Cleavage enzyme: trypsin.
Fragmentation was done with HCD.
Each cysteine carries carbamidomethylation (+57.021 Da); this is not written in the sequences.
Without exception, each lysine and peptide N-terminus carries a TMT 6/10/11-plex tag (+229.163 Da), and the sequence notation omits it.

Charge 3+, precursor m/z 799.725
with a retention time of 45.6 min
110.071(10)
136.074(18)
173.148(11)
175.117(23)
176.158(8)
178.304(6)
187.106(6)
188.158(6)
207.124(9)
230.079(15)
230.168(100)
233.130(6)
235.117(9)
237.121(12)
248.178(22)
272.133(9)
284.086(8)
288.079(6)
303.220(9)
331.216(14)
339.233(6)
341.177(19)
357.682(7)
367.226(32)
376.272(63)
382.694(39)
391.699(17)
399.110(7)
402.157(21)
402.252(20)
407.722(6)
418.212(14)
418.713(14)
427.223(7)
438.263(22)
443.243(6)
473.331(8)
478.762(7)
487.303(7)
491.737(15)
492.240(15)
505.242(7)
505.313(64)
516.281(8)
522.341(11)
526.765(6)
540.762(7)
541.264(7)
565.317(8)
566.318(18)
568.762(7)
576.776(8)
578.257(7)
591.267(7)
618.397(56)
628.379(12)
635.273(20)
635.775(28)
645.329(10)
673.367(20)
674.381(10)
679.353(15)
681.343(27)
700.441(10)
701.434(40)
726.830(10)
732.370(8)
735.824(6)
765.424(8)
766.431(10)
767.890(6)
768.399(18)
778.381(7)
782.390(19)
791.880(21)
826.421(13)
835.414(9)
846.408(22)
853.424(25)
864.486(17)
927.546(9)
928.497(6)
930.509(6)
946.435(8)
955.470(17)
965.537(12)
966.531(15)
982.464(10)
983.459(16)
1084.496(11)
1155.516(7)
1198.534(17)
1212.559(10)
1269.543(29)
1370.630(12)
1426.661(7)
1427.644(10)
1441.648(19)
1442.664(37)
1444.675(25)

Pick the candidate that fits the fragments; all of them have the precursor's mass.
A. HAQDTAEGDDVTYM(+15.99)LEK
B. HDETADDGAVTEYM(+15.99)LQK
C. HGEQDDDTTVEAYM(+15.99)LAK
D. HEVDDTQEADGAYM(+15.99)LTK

A, that is, HAQDTAEGDDVTYM(+15.99)LEK.

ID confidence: 99%
Assignments: tag ion = 230.168, y2 = 505.313, y1 = 376.272, y3 = 618.397, y4-CH4SO = 701.434, b5-H2O++ = 382.694, b1 = 367.226, b10 = 1269.543, b10++ iso1 = 635.775, b4 = 681.343, b6 = 853.424, b2 = 438.263, b10++ = 635.273, b4++ = 341.177, b5 = 782.390, b3 = 566.318, imm(Y) = 136.074, b5++ = 391.699, b7++ iso1 = 492.240, b7++ = 491.737, b6-H2O++ iso1 = 418.713, b6-H2O++ = 418.212, y6-CH4SO = 965.537, b7 = 982.464, imm(H) = 110.071, b6-H2O = 835.414, y4 = 765.424, b9-H2O++ = 568.762, precursor-CH4SO+++ = 778.381, y2-H2O = 487.303, b6++ = 427.223, internal-GDD = 288.079, y5 = 928.497, a1 = 339.233